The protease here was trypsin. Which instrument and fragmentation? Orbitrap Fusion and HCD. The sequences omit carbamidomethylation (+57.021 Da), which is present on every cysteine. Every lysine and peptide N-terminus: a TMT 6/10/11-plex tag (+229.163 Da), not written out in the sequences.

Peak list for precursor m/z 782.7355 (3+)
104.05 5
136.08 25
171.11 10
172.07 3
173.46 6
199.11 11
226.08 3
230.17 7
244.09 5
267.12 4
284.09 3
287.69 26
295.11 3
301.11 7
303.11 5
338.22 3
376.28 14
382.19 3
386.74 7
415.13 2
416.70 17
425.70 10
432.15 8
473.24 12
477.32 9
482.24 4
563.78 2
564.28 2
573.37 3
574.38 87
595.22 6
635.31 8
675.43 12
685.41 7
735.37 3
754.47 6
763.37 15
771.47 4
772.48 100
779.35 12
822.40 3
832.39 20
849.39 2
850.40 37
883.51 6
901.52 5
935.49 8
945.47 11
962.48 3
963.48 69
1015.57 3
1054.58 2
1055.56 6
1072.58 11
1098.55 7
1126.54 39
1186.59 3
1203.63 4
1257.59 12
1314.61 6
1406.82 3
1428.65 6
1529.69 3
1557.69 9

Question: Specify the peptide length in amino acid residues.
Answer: Its length is 16 residues.

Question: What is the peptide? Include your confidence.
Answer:
1. CVYQSLYMGNEPTPTK 99%

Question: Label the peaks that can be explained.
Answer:
376.28,y1
477.32,y2
574.38,y3
287.69,y3++
675.43,y4
338.22,y4++
772.48,y5
386.74,y5++
901.52,y6
1015.57,y7
1072.58,y8
1203.63,y9
754.47,y5-H2O
883.51,y6-H2O
1054.58,y8-H2O
1055.56,y8-NH3
1186.59,y9-NH3
763.37,b4-NH3
850.40,b5-NH3
963.48,b6-NH3
1126.54,b7-NH3
1257.59,b8-NH3
1314.61,b9-NH3
1428.65,b10-NH3
1557.69,b11-NH3
171.11,int. PT-CO
172.07,int. GN
199.11,int. PT
226.08,int. NE-H2O
244.09,int. NE
267.12,int. YM-CO
295.11,int. YM
301.11,int. GNE
303.11,int. MGN
432.15,int. MGNE
104.05,imm M
136.08,imm Y
230.17,intact tag